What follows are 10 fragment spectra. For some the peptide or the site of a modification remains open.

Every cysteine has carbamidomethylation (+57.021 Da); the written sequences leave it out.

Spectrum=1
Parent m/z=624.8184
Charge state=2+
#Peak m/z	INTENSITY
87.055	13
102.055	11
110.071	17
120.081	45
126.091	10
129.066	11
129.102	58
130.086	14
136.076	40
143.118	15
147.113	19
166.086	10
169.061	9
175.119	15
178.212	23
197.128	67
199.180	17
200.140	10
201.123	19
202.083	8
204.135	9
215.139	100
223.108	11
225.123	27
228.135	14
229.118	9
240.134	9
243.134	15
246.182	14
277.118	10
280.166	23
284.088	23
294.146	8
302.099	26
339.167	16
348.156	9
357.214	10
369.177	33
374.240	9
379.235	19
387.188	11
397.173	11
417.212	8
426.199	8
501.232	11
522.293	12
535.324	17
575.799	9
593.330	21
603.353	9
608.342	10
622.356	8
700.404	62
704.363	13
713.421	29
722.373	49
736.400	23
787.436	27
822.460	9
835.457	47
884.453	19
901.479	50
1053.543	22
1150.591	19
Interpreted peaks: -
Suggested sequence: no reliable match
Observed mass: 1247.622 Da

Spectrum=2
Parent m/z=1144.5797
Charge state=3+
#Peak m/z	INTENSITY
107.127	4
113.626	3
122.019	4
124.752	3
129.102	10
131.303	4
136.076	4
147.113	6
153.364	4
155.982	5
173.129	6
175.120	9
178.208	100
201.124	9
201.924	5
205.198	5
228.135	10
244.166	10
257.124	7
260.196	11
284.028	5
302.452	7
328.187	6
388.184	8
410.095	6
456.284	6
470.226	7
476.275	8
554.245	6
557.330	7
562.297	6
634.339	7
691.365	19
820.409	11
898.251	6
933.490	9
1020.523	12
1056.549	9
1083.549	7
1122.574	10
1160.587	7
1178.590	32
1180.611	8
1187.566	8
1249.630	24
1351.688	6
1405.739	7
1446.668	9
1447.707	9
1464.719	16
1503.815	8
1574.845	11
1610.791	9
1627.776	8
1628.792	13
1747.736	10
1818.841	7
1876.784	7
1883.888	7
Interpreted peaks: -
Suggested sequence: no confident match
Observed mass: 3430.717 Da

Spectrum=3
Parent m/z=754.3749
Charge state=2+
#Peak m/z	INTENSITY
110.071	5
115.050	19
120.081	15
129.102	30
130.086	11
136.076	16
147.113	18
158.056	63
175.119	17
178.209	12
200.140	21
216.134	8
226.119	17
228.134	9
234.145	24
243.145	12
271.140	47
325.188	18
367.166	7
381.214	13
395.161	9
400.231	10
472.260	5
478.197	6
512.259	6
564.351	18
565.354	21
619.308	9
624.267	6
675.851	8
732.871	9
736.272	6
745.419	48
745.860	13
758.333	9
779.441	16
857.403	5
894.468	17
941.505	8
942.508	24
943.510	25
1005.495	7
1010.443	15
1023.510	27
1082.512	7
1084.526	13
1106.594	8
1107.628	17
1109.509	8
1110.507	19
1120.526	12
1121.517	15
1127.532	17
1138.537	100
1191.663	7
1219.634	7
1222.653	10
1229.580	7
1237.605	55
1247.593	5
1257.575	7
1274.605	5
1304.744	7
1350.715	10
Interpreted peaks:
1138.54,y9
1237.61,y10
129.10,y1-18
1023.51,y8
234.15,y2
147.11,y1
894.47,y7
1127.53,b9
779.44,y6
1121.52,y9-17
120.08,imm. F
745.86,precursor-17^2+
381.21,y3
1120.53,y9-18
130.09,y1-17
619.31,y10^2+
216.13,y2-18
1109.51,b9-18
675.85,y11^2+
1257.58,b10-17
1005.50,y8-18
512.26,y8^2+
Suggested sequence: (+42.01)-N(+0.98)LVDEDRIEFSK
Confidence: moderate
Alternative assignments: (+42.01)-NLVDEDRIEFSK at M+1 (very weak)
A deamidated peptide is hard to tell from a heavier isotope of the unmodified one.
Observed mass: 1506.735 Da

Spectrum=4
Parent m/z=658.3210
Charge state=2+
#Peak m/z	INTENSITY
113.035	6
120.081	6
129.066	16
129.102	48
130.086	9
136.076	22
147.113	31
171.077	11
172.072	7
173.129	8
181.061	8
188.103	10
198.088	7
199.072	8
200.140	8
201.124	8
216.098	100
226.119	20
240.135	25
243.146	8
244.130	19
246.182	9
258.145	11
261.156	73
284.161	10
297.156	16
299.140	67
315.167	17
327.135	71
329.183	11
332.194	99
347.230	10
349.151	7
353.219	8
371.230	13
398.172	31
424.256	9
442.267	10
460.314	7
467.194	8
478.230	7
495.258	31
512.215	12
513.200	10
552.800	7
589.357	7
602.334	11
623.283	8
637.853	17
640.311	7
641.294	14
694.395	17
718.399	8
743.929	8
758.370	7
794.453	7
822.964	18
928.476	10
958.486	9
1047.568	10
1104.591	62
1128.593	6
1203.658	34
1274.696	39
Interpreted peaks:
332.19,y3
261.16,y2
129.10,y1-18
147.11,y1
226.12,b2-18
244.13,b2
315.17,y3-17
130.09,y1-17
623.28,b5
243.15,y2-18
Suggested sequence: KDS(+79.97)LVITM(+15.99)ANK
Confidence: strong
Modified residues: phosphorylation on S3 and oxidation on M8
Molecular formula: C52H95N14O21PS
Precursor mass error: +1.5 ppm
Cleavages seen: 5 of 10
Observed mass: 1314.627 Da

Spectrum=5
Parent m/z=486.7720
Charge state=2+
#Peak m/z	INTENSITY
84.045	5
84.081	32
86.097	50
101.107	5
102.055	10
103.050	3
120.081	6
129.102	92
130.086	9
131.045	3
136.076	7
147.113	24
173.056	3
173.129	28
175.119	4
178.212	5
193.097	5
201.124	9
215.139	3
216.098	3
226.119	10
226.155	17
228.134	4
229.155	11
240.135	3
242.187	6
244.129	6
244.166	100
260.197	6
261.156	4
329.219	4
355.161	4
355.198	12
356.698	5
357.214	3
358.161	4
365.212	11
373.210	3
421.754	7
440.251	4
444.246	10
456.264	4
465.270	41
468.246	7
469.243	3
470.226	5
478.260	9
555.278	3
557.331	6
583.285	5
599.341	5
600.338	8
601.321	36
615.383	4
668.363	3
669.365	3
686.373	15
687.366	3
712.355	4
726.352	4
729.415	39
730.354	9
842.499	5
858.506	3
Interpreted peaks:
244.17,y2
129.10,y1-18
86.10,imm. L/I
729.42,y6
601.32,y5
84.08,imm. K-17
147.11,y1
226.16,y2-18
355.20,y3-18
365.21,y6^2+
102.06,a1
130.09,y1-17
600.34,b5 isotope
421.75,y7^2+
468.25,b4-18
244.13,internal-KD
242.19,internal-LK
842.50,y7
101.11,imm. K
356.70,y6-17^2+
599.34,b5
84.05,imm. E-18
358.16,internal-DIE
215.14,a2
357.21,internal-LKD
469.24,b4-18 isotope
373.21,y3
Suggested sequence: (+42.01)-SLKDIEPK at M+1
Confidence: strong
Modified residues: acetylation on the N-terminus
Molecular formula: C43H74N10O15
Cleavages seen: 6 of 7
Observed mass: 971.529 Da (M+1 peak)

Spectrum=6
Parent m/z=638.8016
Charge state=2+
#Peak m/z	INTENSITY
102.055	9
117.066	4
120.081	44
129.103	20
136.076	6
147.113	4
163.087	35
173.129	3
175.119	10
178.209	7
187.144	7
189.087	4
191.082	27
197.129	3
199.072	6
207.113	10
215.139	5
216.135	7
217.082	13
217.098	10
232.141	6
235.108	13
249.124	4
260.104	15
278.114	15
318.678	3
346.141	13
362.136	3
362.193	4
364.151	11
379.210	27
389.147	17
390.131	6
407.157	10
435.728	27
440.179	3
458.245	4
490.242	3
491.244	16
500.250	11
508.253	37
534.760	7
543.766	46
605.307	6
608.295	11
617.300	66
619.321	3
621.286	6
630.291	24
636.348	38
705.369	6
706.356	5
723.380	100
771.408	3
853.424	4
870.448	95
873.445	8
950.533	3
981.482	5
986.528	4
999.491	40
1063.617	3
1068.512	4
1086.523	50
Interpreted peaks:
723.38,y6
870.45,y7
1086.52,y9
543.77,y9^2+
120.08,imm. F
999.49,y8
636.35,y5
508.25,y4
379.21,y3
435.73,y7^2+
346.14,internal-SEF-18
217.08,internal-SE
235.11,internal-FS
500.25,y8^2+
364.15,internal-SEF
207.11,internal-FS-28
217.10,internal-FS-18
175.12,y1
102.06,imm. E
216.14,internal-SK
534.76,y9-18^2+
232.14,y2
199.07,internal-SE-18
705.37,y6-18
981.48,y8-18
706.36,y6-17
1068.51,y9-18
189.09,internal-SE-28
249.12,a2
362.19,y6^2+
853.42,y7-17
490.24,y4-18
318.68,y5^2+
619.32,y5-17
Suggested sequence: (+42.01)-FSEFSKEFGR at M+1
Confidence: strong
Modified residues: acetylation on the N-terminus
Molecular formula: C59H82N14O18
Cleavages seen: 9 of 9
Observed mass: 1275.589 Da (M+1 peak)

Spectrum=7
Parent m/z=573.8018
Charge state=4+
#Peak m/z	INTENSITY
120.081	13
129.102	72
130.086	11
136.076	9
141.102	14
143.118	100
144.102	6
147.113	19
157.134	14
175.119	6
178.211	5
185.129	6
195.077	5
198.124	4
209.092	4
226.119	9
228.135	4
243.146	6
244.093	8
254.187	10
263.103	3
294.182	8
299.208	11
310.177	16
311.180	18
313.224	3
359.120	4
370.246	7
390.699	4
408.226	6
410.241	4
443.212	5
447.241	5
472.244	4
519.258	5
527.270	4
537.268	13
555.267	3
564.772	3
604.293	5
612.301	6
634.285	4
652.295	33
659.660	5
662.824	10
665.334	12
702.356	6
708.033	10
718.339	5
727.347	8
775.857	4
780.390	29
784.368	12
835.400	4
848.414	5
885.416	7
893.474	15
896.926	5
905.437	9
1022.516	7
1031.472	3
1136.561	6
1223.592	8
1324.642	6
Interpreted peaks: -
Suggested sequence: no confident match
Observed mass: 2291.178 Da

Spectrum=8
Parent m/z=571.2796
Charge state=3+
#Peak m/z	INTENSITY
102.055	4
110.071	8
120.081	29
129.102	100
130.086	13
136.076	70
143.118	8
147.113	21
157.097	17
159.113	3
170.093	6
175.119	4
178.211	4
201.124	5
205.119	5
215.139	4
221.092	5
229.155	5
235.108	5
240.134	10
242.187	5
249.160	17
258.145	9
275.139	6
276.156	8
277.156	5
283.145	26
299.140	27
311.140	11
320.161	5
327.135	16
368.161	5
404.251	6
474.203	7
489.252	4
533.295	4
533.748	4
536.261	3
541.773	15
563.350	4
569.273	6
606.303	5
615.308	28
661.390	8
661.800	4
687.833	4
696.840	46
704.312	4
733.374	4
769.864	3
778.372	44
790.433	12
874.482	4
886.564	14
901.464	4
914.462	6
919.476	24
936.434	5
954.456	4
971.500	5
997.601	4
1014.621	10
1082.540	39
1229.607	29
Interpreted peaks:
129.10,y1-18
136.08,imm. Y
696.84,y10^2+
778.37,y11^2+
1082.54,y8
1229.61,y9
120.08,imm. F
615.31,y9^2+
299.14,internal-YY-28
283.15,internal-YF-28
919.48,y7
147.11,y1
327.14,internal-YY
541.77,y8^2+
130.09,y1-17
790.43,y6
311.14,internal-YF
258.15,y2-18
661.39,y5
276.16,y2
474.20,internal-YYF
404.25,y3
606.30,y9-18^2+
102.06,imm. E
687.83,y10-18^2+
901.46,y7-18
533.30,y4
769.86,y11-17^2+
Suggested sequence: (+42.01)-IYYFYEEKEKEK at M+1
Confidence: very strong
Modified residues: acetylation on the N-terminus
Molecular formula: C82H115N15O25
Cleavages seen: 11 of 11
Observed mass: 1710.817 Da (M+1 peak)

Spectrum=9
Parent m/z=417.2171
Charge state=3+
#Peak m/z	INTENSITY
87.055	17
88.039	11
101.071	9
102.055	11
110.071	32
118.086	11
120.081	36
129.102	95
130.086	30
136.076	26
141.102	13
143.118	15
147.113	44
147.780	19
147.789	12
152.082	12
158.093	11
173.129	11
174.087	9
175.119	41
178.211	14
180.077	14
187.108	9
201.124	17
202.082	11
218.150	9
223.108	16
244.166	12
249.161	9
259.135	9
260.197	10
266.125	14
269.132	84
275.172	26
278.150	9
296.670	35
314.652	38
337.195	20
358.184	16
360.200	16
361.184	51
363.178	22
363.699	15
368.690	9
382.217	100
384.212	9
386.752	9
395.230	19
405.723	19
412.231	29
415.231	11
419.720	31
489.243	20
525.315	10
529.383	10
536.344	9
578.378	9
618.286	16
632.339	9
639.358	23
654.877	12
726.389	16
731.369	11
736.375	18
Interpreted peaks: -
Suggested sequence: no reliable match
Observed mass: 1248.629 Da

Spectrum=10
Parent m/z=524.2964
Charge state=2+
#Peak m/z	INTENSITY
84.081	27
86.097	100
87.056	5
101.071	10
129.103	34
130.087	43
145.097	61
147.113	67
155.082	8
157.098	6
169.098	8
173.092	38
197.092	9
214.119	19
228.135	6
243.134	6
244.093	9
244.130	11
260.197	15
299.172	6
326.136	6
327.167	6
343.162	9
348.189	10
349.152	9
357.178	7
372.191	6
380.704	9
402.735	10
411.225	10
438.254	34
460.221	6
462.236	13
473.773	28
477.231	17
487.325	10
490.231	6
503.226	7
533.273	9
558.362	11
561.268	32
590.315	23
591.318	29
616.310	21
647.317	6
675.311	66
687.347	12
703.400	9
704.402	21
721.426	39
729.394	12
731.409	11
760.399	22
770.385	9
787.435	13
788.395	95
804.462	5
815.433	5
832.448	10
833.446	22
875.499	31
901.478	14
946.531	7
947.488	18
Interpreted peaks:
86.10,imm. L/I
788.40,b7
147.11,y1
675.31,b6
130.09,y1-17
129.10,y1-18
84.08,imm. K-17
760.40,a7
260.20,y2
901.48,b8
770.39,b7-18
357.18,b3
647.32,a6
243.13,b2
87.06,imm. N
Suggested sequence: (+42.01)-LSNNGFLLK
Confidence: very strong
Modified residues: acetylation on the N-terminus
Molecular formula: C48H78N12O14
Precursor mass error: +2.1 ppm
Cleavages seen: 5 of 8
Observed mass: 1046.578 Da

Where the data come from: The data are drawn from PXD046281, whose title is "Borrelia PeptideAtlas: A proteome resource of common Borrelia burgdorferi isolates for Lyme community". Organism(s): Borreliella burgdorferi. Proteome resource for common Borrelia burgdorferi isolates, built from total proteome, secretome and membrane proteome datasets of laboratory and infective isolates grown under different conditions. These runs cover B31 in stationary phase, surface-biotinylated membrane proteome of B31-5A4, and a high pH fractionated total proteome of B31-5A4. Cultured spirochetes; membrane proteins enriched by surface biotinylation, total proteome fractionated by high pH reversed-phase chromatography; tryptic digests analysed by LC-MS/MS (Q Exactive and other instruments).